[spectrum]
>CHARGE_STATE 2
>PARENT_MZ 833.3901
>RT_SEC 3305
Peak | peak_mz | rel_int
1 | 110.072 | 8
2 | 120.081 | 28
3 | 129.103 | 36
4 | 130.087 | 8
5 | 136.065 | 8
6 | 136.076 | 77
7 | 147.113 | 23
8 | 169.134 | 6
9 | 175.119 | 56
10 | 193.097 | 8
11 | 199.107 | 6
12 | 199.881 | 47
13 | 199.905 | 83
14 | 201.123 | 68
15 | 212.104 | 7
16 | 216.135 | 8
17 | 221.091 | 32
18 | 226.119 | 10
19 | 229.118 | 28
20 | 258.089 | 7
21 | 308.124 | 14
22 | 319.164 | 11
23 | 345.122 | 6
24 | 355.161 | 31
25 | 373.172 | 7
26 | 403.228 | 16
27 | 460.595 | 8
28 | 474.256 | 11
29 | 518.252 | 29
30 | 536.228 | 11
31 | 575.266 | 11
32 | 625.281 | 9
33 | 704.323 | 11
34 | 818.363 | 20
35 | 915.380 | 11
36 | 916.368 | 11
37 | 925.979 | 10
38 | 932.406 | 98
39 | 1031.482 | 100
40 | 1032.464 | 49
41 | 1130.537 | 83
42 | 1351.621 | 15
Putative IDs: {"DLSGYVVNNADDLDR": 0.99}
PTMs: none | Molecular formula: C69H108N20O28 | Theoretical neutral mass: 1664.7642 Da | Mass error: +0.9 ppm | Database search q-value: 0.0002 | Taxon: Apis mellifera | Order not shown by the fragments: D1-L2, S3-G4, A10-D11, L13-D14
Peaks accounted for: y9 = 1031.48, y8 = 932.41, y10 = 1130.54, immonium Y = 136.08, a2 = 201.12, y1 = 175.12, GY internal = 221.09, b4-H2O = 355.16, y4 = 518.25, b2 = 229.12, y7 = 818.36, y3 = 403.23, SGY internal = 308.12, y6 = 704.32, y8-NH3 = 915.38, b5 = 536.23, GY-CO internal = 193.10, b4 = 373.17

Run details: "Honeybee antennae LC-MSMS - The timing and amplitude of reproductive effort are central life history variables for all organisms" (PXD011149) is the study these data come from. The sample originates from Apis mellifera. Cleavage enzyme: trypsin. Mass spectrometer used: Q Exactive.